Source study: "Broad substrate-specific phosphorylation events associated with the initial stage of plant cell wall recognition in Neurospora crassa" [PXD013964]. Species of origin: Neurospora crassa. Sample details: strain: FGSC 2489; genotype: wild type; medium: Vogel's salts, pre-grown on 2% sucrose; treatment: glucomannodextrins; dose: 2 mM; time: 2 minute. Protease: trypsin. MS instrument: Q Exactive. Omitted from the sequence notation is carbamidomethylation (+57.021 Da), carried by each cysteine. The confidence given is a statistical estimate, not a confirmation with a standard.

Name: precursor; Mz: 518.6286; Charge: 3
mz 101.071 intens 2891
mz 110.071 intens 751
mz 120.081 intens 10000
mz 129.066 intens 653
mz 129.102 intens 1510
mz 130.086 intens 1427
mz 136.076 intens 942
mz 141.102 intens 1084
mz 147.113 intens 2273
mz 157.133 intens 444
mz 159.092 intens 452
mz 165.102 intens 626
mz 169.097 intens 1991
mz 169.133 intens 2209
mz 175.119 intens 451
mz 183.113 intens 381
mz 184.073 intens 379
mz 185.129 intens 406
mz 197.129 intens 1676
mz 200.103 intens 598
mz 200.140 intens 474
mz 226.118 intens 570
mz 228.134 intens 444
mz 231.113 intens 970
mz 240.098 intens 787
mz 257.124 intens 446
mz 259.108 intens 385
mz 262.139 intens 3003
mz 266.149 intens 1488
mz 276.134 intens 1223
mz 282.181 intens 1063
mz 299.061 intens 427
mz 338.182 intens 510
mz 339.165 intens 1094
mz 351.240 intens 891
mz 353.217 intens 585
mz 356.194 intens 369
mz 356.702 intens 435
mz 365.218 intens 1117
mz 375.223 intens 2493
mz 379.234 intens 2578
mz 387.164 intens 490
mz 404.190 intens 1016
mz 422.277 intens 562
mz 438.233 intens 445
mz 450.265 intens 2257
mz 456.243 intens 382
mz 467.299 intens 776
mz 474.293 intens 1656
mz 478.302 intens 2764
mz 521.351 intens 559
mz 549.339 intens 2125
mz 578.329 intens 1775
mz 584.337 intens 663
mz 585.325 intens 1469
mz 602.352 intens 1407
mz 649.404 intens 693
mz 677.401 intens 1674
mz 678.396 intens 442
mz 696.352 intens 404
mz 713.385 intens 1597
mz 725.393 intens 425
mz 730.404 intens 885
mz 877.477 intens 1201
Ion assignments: y1 +K = 147.11, y2 +D = 262.14, y3 +L = 375.22, y4 +V = 474.29, y5 +Q = 602.35, y6 +Q = 730.40, y7 +F = 877.48, b2 +VP = 197.13, b4 +PA = 365.22, b5 +L = 478.30, b6 +A = 549.34, b7 +Q = 677.40, y1-H2O = 129.10, y1-NH3 = 130.09, y5-H2O = 584.34, y5-NH3 = 585.33, y6-NH3 = 713.39, y6-H2O 2+ = 356.70, a2 = 169.13, a7 = 649.40, int(PA-CO) = 141.10, int(AL-CO) = 157.13, int(PA) = 169.10, int(AL) = 185.13, int(AQ) = 200.10, int(QV-CO) = 200.14, int(QV) = 228.13, int(QQ) = 257.12, int(PPA) = 266.15, int(QF) = 276.13, int(PAL) = 282.18, int(PALA) = 353.22, int(QQV) = 356.19, int(PPAL) = 379.23, int(QFQ) = 404.19, int(QVLD) = 456.24, int(PPALAQ) = 578.33, Imm-Q = 101.07, Imm-F = 120.08
Leading candidate: VPPALAQFQQVLDK
Confidence: 0.99
Alternative assignments: n/a
Mods: none; Theoretical neutral mass: 1552.8613 Da; Error: +1.7 ppm; Share of listed intensity explained: 79%; Bonds covered: 11 of 13; Protein's organism: Neurospora crassa; Stretches of unproven order: V1-P2, P3-A4